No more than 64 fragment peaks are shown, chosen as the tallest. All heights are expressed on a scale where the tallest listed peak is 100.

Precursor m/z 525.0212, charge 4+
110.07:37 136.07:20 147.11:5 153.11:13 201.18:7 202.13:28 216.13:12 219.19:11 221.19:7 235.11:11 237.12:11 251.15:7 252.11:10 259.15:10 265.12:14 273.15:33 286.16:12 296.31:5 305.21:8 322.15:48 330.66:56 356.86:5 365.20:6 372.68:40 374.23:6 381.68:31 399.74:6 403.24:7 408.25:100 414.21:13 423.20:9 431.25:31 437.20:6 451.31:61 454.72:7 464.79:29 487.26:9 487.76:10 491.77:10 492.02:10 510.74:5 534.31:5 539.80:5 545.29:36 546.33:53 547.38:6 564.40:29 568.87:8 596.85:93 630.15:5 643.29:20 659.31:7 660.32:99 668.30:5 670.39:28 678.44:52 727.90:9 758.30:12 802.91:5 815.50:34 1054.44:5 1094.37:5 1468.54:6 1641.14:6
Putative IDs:
  [iTRAQ8plex]-S[Phospho]GNDFTYIHNLK[iTRAQ8plex] (confidence 0.99)
Molecular formula: C77[13C]14H142N23[15N]2O29P | Calculated monoisotopic mass: 2096.0553 Da | Share of listed intensity explained: 61% | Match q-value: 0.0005 | Species: Phaeodactylum tricornutum | Observed mass: 2096.056 Da | Order not fixed by the main ion series: S1-N3
Annotated peaks:
110.07 37 immonium H
136.07 20 immonium Y
147.11 5 unknown
153.11 13 unknown
201.18 7 unknown
202.13 28 unknown
216.13 12 unknown
219.19 11 unknown
221.19 7 unknown
235.11 11 unknown
237.12 11 internal TY-CO
251.15 7 unknown
252.11 10 internal HN
259.15 10 unknown
265.12 14 internal TY
273.15 33 unknown
286.16 12 unknown
296.31 5 unknown
305.21 8 tag ion
322.15 48 unknown
330.66 56 unknown
356.86 5 unknown
365.20 6 unknown
372.68 40 unknown
374.23 6 unknown
381.68 31 unknown
399.74 6 y4-NH3 2+
403.24 7 unknown
408.25 100 y4 2+
414.21 13 internal YIH
423.20 9 unknown
431.25 31 b2-H3PO4
437.20 6 unknown
451.31 61 y1
454.72 7 unknown
464.79 29 y5 2+
487.26 9 unknown
487.76 10 unknown
491.77 10 unknown
492.02 10 unknown
510.74 5 unknown
534.31 5 unknown
539.80 5 unknown
545.29 36 b3-H3PO4
546.33 53 y6 2+
547.38 6 y2-NH3
564.40 29 y2
568.87 8 unknown
596.85 93 y7 2+
630.15 5 unknown
643.29 20 unknown
659.31 7 unknown
660.32 99 b4-H3PO4
668.30 5 unknown
670.39 28 y8 2+
678.44 52 y3
727.90 9 y9 2+
758.30 12 b4
802.91 5 unknown
815.50 34 y4
1054.44 5 unknown
1094.37 5 unknown
1468.54 6 unknown
1641.14 6 unknown

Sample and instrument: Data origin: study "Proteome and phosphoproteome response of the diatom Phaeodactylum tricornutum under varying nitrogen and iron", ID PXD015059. Sampled organism(s): Phaeodactylum tricornutum. The sample: material: cells. Proteolytic enzyme: trypsin. MS/MS acquired on LTQ Orbitrap Velos.